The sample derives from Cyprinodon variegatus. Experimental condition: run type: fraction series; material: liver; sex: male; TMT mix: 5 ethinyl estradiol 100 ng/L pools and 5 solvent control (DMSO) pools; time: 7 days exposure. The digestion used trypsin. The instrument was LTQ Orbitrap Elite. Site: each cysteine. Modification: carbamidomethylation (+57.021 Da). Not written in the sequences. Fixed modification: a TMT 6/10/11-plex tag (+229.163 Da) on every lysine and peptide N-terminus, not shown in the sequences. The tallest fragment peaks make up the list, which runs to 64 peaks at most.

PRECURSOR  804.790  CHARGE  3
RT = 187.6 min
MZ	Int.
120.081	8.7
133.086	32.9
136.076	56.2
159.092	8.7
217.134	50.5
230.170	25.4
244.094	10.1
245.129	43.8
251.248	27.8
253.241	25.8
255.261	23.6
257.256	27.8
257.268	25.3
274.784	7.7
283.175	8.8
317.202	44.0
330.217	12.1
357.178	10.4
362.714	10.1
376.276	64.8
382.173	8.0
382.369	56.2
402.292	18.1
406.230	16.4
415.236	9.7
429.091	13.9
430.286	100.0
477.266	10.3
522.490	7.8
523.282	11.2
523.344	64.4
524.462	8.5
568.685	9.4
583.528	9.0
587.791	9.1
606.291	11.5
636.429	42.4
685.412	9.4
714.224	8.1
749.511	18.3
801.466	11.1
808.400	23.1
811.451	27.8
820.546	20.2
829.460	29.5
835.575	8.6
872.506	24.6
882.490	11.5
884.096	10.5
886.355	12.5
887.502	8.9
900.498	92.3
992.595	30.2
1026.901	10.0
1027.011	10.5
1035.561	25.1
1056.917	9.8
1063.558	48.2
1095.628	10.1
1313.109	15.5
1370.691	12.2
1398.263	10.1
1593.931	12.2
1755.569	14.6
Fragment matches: {"376.276": "y1+ +K", "523.344": "y2+ +F", "636.429": "y3+ +L", "749.511": "y4+ +L", "820.546": "y5+ +A", "992.595": "y7+ +GD", "317.202": "b1+ +S", "430.286": "b2+ +I", "685.412": "b5+ +PGT", "829.460": "b7+ +GS", "900.498": "b8+ +A", "1063.558": "b9+ +Y", "811.451": "b7-H2O+", "882.490": "b8-H2O+", "402.292": "a2+", "801.466": "a7+", "872.506": "a8+", "1035.561": "a9+", "217.134": "internal-PF-CO", "244.094": "internal-GDA", "245.129": "internal-PF", "357.178": "internal-IGDA", "415.236": "internal-PFIG", "120.081": "F immonium", "136.076": "Y immonium", "230.170": "intact tag"}
Best hit: SIPGTGSAYPFIGDALLFK (confidence 99%)
Chemical formula: C109[13C]8H180N22[15N]2O30; Intensity explained: 62%; Backbone bonds with an ion: 12 of 18; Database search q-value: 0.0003; Protein's organism: Cyprinodon variegatus; Residues whose order the peaks leave open: P3-T5, G6-S7, P10-I12, G13-D14